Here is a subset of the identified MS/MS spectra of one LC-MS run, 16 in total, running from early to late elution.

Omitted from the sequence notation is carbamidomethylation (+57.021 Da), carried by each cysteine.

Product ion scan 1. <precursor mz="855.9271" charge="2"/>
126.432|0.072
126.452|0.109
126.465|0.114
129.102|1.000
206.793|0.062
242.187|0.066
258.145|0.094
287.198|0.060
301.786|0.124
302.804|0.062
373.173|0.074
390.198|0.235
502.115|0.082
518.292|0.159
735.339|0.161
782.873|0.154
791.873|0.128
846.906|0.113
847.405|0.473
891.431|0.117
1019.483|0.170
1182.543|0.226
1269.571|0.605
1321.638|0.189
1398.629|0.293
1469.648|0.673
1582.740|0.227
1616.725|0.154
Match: KLAESYQNMQKNEK, 99%
Mass error: -0.6 ppm
Matched intensity: 86%
Fragment assignments:
  390.198 y(3)+
  518.292 y(4)+
  891.431 y(7)+
  1019.483 y(8)+
  1182.543 y(9)+
  1269.571 y(10)+
  1398.629 y(11)+
  1469.648 y(12)+
  735.339 y(12)++
  1582.740 y(13)+
  791.873 y(13)++
  242.187 b(2)+
  1321.638 b(11)+
  782.873 b(13)++
  129.102 y(1)-H2O+
  258.145 y(2)-H2O+
  373.173 y(3)-NH3+
  846.906 parent-H2O++
  847.405 parent-NH3++

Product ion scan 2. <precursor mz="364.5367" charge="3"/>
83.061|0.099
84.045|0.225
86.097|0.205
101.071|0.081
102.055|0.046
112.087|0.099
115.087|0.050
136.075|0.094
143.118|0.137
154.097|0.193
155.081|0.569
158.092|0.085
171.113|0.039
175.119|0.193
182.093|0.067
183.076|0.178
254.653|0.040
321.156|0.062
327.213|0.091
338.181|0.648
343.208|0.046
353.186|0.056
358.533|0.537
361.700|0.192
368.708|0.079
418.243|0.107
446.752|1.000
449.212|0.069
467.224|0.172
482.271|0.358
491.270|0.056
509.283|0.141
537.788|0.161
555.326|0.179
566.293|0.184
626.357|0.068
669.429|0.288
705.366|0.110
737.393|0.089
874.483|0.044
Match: QAGLRVEYR, 99%
Mass error: -0.1 ppm
Matched intensity: 75%
Fragment assignments:
  175.119 y(1)+
  338.181 y(2)+
  467.224 y(3)+
  566.293 y(4)+
  361.700 y(5)++
  418.243 y(6)++
  446.752 y(7)++
  482.271 y(8)++
  158.092 y(1)-NH3+
  321.156 y(2)-NH3+
  449.212 y(3)-H2O+
  705.366 y(5)-NH3+
  874.483 y(7)-H2O+
  182.093 b(2)-H2O+
  183.076 b(2)-NH3+
  509.283 b(5)-NH3+
  254.653 b(5)-H2O++
  737.393 b(7)-NH3+
  368.708 b(7)-H2O++
  101.071 a(1)+
  358.533 parent-H2O+++
  143.118 internal GL-CO
  171.113 internal GL
  327.213 internal GLR
  84.045 E-H2O immonium
  86.097 L/I immonium
  102.055 E immonium
  112.087 R-NH3 immonium
  136.075 Y immonium

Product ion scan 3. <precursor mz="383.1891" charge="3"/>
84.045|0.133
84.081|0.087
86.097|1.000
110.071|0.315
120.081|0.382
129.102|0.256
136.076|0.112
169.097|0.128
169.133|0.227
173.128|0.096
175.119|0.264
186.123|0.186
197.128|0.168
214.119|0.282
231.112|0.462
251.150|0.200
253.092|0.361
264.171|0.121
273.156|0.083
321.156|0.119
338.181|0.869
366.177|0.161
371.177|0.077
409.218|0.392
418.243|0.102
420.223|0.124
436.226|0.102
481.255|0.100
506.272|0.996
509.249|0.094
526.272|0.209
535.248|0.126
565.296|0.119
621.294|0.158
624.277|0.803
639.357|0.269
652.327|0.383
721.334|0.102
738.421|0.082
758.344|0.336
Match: EFLHDPAYR, 99%
Mass error: -0.3 ppm
Matched intensity: 66%
Fragment assignments:
  175.119 y(1)+
  338.181 y(2)+
  409.218 y(3)+
  506.272 y(4)+
  621.294 y(5)+
  758.344 y(6)+
  436.226 y(7)++
  321.156 y(2)-NH3+
  509.249 b(4)-H2O+
  624.277 b(5)-H2O+
  721.334 b(6)-H2O+
  169.097 internal PA
  251.150 internal LH
  253.092 internal HD
  366.177 internal LHD
  84.045 E-H2O immonium
  86.097 L/I immonium
  110.071 H immonium
  120.081 F immonium
  136.076 Y immonium

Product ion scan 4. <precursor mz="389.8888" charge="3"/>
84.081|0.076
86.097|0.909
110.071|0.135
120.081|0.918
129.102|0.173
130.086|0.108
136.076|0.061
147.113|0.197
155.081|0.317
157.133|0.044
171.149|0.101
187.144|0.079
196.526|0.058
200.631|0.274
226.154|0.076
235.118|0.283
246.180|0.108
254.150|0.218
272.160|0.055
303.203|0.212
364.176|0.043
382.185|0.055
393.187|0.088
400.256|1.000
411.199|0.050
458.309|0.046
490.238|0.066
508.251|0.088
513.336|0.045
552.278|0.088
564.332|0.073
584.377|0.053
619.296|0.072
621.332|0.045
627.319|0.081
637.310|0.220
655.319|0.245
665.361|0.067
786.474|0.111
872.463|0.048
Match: FPHTTALPGVK, 99%
Mass error: -0.2 ppm
Matched intensity: 84%
Fragment assignments:
  147.113 y(1)+
  246.180 y(2)+
  303.203 y(3)+
  400.256 y(4)+
  200.631 y(4)++
  513.336 y(5)+
  584.377 y(6)+
  786.474 y(8)+
  382.185 b(3)+
  655.319 b(6)+
  129.102 y(1)-H2O+
  130.086 y(1)-NH3+
  364.176 b(3)-H2O+
  637.310 b(6)-H2O+
  155.081 internal PG
  235.118 internal PH
  254.150 internal PGV
  411.199 internal HTTA
  508.251 internal PHTTA
  621.332 internal PHTTAL
  84.081 K-NH3 immonium
  86.097 L/I immonium
  110.071 H immonium
  120.081 F immonium

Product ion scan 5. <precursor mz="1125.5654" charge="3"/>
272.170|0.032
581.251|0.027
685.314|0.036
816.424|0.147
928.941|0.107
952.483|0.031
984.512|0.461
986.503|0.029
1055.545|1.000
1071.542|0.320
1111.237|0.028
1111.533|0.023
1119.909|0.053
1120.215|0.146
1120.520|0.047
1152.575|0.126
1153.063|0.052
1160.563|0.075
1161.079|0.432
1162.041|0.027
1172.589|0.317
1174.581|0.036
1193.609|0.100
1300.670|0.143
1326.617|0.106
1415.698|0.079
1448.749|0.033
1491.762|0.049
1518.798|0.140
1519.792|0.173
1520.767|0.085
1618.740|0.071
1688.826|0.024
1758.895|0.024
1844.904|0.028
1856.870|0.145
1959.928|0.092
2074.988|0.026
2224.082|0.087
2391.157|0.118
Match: ITGLGGGVERDPPPTAPAASDDKTSPAPTSTSAPR, 90%
Mass error: -0.2 ppm
Matched intensity: 71%
Fragment assignments:
  272.170 y(2)+
  816.424 y(8)+
  984.512 y(10)+
  1071.542 y(11)+
  1172.589 y(12)+
  1300.670 y(13)+
  1415.698 y(14)+
  1688.826 y(17)+
  1856.870 y(19)+
  928.941 y(19)++
  1160.563 y(24)++
  1055.545 b(11)+
  1518.798 b(16)+
  1844.904 b(20)+
  1959.928 b(21)+
  2074.988 b(22)+
  1152.575 b(24)++
  2391.157 b(25)+
  1119.909 parent-NH3+++
  1519.792 b(16)+ isotope

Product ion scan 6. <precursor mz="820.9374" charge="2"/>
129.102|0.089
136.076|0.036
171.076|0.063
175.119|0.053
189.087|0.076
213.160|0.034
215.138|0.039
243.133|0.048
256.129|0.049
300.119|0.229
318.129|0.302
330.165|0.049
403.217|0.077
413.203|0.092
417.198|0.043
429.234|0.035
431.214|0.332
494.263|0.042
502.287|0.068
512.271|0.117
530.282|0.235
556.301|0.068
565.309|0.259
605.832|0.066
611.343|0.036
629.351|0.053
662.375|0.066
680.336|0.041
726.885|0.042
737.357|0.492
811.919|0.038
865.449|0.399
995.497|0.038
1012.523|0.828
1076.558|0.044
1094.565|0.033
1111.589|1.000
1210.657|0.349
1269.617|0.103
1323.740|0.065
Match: TSELVVFKGDLNYR, 99%
Mass error: +2.0 ppm
Matched intensity: 93%
Fragment assignments:
  175.119 y(1)+
  565.309 y(4)+
  680.336 y(5)+
  737.357 y(6)+
  865.449 y(7)+
  1012.523 y(8)+
  1111.589 y(9)+
  556.301 y(9)++
  1210.657 y(10)+
  605.832 y(10)++
  1323.740 y(11)+
  662.375 y(11)++
  189.087 b(2)+
  318.129 b(3)+
  431.214 b(4)+
  530.282 b(5)+
  629.351 b(6)+
  1076.558 b(10)+
  995.497 y(8)-NH3+
  1094.565 y(9)-NH3+
  171.076 b(2)-H2O+
  300.119 b(3)-H2O+
  413.203 b(4)-H2O+
  512.271 b(5)-H2O+
  611.343 b(6)-H2O+
  403.217 a(4)+
  502.287 a(5)+
  213.160 internal LV
  215.138 internal EL-CO
  243.133 internal EL
  330.165 internal SEL
  429.234 internal SELV
  136.076 Y immonium

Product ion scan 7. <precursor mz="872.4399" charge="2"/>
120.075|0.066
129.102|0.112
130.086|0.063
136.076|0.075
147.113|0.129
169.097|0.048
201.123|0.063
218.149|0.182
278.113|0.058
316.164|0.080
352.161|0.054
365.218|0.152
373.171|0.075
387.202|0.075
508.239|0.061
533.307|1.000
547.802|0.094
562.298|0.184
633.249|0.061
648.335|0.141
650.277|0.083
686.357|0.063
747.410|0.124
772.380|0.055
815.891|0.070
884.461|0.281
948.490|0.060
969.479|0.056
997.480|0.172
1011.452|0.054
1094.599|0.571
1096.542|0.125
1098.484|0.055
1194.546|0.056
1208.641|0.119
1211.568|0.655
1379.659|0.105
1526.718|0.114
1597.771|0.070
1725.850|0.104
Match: LSGDYNPLHVDPAFAK, 99%
Mass error: +1.4 ppm
Matched intensity: 93%
Fragment assignments:
  147.113 y(1)+
  218.149 y(2)+
  365.218 y(3)+
  533.307 y(5)+
  648.335 y(6)+
  747.410 y(7)+
  884.461 y(8)+
  1094.599 y(10)+
  547.802 y(10)++
  1208.641 y(11)+
  686.357 y(12)++
  772.380 y(14)++
  815.891 y(15)++
  201.123 b(2)+
  373.171 b(4)+
  650.277 b(6)+
  997.480 b(9)+
  1096.542 b(10)+
  1211.568 b(11)+
  1379.659 b(13)+
  1526.718 b(14)+
  1597.771 b(15)+
  129.102 y(1)-H2O+
  130.086 y(1)-NH3+
  633.249 b(6)-NH3+
  1194.546 b(11)-NH3+
  969.479 a(9)+
  169.097 internal PA
  278.113 internal YN
  316.164 internal PAF
  352.161 internal HVD
  387.202 internal PAFA
  562.298 internal PLHVD
  136.076 Y immonium

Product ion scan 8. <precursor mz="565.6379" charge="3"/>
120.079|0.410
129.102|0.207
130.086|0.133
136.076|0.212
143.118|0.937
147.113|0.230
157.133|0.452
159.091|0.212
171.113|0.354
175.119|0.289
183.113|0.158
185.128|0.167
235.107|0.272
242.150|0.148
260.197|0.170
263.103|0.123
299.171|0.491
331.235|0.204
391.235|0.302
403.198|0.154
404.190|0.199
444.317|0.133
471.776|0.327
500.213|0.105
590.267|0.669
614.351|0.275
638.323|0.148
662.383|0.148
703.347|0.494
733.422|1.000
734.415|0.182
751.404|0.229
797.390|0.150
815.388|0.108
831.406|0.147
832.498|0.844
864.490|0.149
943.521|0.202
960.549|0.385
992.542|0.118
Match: AINTHTLLQLWNDR, 99%
Mass error: +1.1 ppm
Matched intensity: 32%
Fragment assignments:
  175.119 y(1)+
  404.190 y(3)+
  590.267 y(4)+
  703.347 y(5)+
  831.406 y(6)+
  185.128 b(2)+
  299.171 b(3)+
  638.323 b(6)+
  751.404 b(7)+
  864.490 b(8)+
  992.542 b(9)+
  157.133 a(2)+
  159.091 W immonium

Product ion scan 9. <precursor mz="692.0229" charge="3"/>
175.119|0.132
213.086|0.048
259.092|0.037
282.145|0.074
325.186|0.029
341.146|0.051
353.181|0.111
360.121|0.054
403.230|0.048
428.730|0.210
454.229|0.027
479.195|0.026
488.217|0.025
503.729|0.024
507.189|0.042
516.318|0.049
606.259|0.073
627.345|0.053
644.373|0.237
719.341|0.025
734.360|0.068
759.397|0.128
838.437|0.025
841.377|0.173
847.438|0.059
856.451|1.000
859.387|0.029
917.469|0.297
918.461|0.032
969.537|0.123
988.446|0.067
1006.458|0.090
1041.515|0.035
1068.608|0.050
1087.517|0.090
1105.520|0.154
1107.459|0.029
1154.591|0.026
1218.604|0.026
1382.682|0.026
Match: EEIKPM(ox)DFVIPDQIIDR, 99%
Mass error: +0.8 ppm
Matched intensity: 79%
Fragment assignments:
  175.119 y(1)+
  403.230 y(3)+
  516.318 y(4)+
  644.373 y(5)+
  759.397 y(6)+
  856.451 y(7)+
  428.730 y(7)++
  969.537 y(8)+
  1068.608 y(9)+
  259.092 b(2)+
  859.387 b(7)+
  1006.458 b(8)+
  503.729 b(8)++
  1105.520 b(9)+
  1218.604 b(10)+
  627.345 y(5)-NH3+
  838.437 y(7)-H2O+
  841.377 b(7)-H2O+
  988.446 b(8)-H2O+
  1087.517 b(9)-H2O+
  213.086 internal PD
  341.146 internal PDQ
  360.121 internal PM(ox)D
  454.229 internal IPDQ
  488.217 internal KPM(ox)D
  507.189 internal PM(ox)DF
  606.259 internal PM(ox)DFV
  719.341 internal PM(ox)DFVI

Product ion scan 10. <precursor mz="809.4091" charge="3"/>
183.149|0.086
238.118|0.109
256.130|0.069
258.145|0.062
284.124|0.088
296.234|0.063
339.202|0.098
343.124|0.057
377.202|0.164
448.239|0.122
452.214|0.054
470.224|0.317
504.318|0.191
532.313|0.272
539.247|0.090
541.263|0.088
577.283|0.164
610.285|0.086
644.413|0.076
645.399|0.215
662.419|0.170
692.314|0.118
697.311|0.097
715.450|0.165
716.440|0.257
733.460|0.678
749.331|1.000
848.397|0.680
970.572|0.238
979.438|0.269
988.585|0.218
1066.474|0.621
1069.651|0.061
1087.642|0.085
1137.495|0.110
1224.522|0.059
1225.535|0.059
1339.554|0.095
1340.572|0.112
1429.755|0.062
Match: QPLPIIAPGTVDSASMVGDEATEK, 99%
Mass error: +0.3 ppm
Matched intensity: 87%
Fragment assignments:
  377.202 y(3)+
  448.239 y(4)+
  577.283 y(5)+
  692.314 y(6)+
  749.331 y(7)+
  848.397 y(8)+
  979.438 y(9)+
  1066.474 y(10)+
  1137.495 y(11)+
  1224.522 y(12)+
  1339.554 y(13)+
  339.202 b(3)+
  662.419 b(6)+
  733.460 b(7)+
  988.585 b(10)+
  1087.642 b(11)+
  258.145 y(2)-H2O+
  532.313 b(5)-NH3+
  644.413 b(6)-H2O+
  645.399 b(6)-NH3+
  715.450 b(7)-H2O+
  716.440 b(7)-NH3+
  970.572 b(10)-H2O+
  1069.651 b(11)-H2O+
  1429.755 b(15)-H2O+
  238.118 internal PGT-H2O
  256.130 internal PGT
  470.224 internal PGTVD
  1225.535 y(12)+ isotope

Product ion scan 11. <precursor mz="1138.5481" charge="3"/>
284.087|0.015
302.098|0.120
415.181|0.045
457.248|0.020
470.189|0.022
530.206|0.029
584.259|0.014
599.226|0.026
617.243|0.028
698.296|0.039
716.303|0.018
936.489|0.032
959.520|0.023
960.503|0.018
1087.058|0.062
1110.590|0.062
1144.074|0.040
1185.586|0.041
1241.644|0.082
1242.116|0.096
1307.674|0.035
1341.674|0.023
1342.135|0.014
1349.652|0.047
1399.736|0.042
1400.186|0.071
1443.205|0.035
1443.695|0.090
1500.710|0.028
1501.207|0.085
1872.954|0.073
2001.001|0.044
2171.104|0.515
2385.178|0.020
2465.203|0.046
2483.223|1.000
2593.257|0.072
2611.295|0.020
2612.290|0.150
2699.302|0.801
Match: DGELDSVSEPVDGLEGSLSWRPEGNLMAGIQR, 90%
Mass error: +0.6 ppm
Matched intensity: 31%
Fragment assignments:
  959.520 y(9)+
  1185.586 y(11)+
  936.489 y(17)++
  2001.001 y(18)+
  2171.104 y(20)+
  2385.178 y(22)+
  1241.644 y(23)++
  2611.295 y(24)+
  1349.652 y(25)++
  302.098 b(3)+
  415.181 b(4)+
  530.206 b(5)+
  617.243 b(6)+
  716.303 b(7)+
  2465.203 y(23)-NH3+
  2593.257 y(24)-H2O+
  284.087 b(3)-H2O+
  599.226 b(6)-H2O+
  698.296 b(7)-H2O+

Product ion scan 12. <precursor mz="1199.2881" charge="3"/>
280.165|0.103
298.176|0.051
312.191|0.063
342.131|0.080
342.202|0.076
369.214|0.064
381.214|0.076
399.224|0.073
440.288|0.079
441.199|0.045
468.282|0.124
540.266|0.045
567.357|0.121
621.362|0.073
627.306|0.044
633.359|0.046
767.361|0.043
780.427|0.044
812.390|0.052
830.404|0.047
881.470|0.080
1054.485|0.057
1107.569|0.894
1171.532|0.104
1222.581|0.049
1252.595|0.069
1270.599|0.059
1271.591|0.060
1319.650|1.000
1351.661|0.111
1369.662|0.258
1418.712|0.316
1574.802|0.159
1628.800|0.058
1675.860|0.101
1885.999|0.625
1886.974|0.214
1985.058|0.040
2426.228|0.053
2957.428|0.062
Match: DIIPTVTWGTSPEDVVPITGVVPDPETFATEGKK, 90%
Mass error: +2.2 ppm
Matched intensity: 74%
Fragment assignments:
  633.359 y(6)+
  780.427 y(7)+
  881.470 y(8)+
  1107.569 y(10)+
  1222.581 y(11)+
  1319.650 y(12)+
  1418.712 y(13)+
  1574.802 y(15)+
  1675.860 y(16)+
  1885.999 y(18)+
  1985.058 y(19)+
  2957.428 y(28)+
  342.202 b(3)+
  621.362 b(6)-H2O+
  280.165 internal PTV-H2O
  298.176 internal PTV
  312.191 internal IPT
  342.131 internal PED
  369.214 internal PITG
  399.224 internal PTVT
  441.199 internal PEDV
  468.282 internal PITGV
  540.266 internal PEDVV

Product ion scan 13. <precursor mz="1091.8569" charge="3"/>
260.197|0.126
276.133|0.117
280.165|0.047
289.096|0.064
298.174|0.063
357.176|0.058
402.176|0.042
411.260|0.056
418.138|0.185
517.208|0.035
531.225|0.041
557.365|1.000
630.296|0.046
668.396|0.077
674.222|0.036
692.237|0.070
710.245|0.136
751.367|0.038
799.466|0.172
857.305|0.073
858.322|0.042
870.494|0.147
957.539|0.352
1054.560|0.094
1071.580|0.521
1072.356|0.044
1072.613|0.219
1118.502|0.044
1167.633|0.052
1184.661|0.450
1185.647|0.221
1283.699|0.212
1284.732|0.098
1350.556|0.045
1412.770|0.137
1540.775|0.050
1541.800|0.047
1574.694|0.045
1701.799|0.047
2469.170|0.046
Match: TTM(ox)CAEFSQIFQLCQEVLNSANQPSLIK, 90%
Mass error: -0.8 ppm
Matched intensity: 76%
Fragment assignments:
  260.197 y(2)+
  557.365 y(5)+
  799.466 y(7)+
  870.494 y(8)+
  957.539 y(9)+
  1071.580 y(10)+
  1184.661 y(11)+
  1412.770 y(13)+
  710.245 b(6)+
  857.305 b(7)+
  668.396 y(6)-NH3+
  1054.560 y(10)-NH3+
  1167.633 y(11)-NH3+
  517.208 b(5)-CH4SO+
  692.237 b(6)-H2O+
  276.133 internal FQ
  280.165 internal PSL-H2O
  289.096 internal CQ
  298.174 internal PSL
  357.176 internal QEV
  411.260 internal PSLI
  418.138 internal CQE
  531.225 internal LCQE

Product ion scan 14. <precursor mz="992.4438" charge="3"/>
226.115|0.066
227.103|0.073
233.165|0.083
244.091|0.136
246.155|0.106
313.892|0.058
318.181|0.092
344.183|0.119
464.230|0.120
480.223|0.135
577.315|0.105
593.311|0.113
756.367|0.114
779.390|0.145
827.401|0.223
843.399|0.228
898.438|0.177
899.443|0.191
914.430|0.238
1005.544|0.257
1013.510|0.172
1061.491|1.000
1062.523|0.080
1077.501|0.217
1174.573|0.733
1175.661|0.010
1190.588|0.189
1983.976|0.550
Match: IFGFGDGTTDMDGEAGDVLYASYLSM(ox)AR, 90%
Mass error: +3.2 ppm
Matched intensity: 29%
Fragment assignments:
  246.155 y(2)+
  480.223 y(4)+
  593.311 y(5)+
  756.367 y(6)+
  843.399 y(7)+
  914.430 y(8)+
  1077.501 y(9)+
  1190.588 y(10)+
  318.181 b(3)+
  233.165 a(2)+
  244.091 internal AGD

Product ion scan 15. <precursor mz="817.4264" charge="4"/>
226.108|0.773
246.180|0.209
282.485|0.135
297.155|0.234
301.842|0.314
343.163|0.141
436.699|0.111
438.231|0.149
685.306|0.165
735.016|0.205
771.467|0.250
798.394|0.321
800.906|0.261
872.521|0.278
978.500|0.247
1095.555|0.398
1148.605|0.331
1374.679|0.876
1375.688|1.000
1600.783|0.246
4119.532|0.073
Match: EGGVLGDVAPTVLAAM(ox)GLPQPEEM(ox)TGQNLLVK, 90%
Mass error: +5.8 ppm
Matched intensity: 63%
Fragment assignments:
  246.180 y(2)+
  771.467 y(7)+
  872.521 y(8)+
  1148.605 y(10)+
  1374.679 y(12)+
  343.163 b(4)+
  798.394 b(9)+
  1095.555 b(12)+
  438.231 b(5)-H2O+
  978.500 b(11)-H2O+
  1375.688 y(12)+ isotope

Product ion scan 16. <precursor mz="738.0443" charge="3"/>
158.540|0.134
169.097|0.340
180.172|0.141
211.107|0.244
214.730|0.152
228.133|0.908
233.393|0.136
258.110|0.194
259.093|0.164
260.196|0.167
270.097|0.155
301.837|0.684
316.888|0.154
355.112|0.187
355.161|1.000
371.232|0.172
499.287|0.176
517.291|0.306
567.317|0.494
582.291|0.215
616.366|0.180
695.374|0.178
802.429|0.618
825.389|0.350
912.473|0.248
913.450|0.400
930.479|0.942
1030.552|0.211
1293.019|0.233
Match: VQPAGEIVEEMVQDAVEQLK, 90%
Mass error: +0.8 ppm
Matched intensity: 68%
Fragment assignments:
  260.196 y(2)+
  517.291 y(4)+
  616.366 y(5)+
  802.429 y(7)+
  930.479 y(8)+
  228.133 b(2)+
  582.291 b(6)+
  695.374 b(7)+
  371.232 y(3)-NH3+
  499.287 y(4)-H2O+
  912.473 y(8)-H2O+
  913.450 y(8)-NH3+
  211.107 b(2)-NH3+
  169.097 internal PA
  258.110 internal EQ
  259.093 internal EE
  355.161 internal PAGE

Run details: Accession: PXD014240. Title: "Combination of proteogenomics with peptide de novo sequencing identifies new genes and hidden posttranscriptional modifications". This one is from Sordaria macrospora. Sample conditions: strain: R19027 (wild type); genotype: wild type; genome: PRJNA391581; material: mycelium; time: 7 days; medium: BMM liquid medium; method: trypsin digestion, pH 8. The proteins underwent trypsin digestion.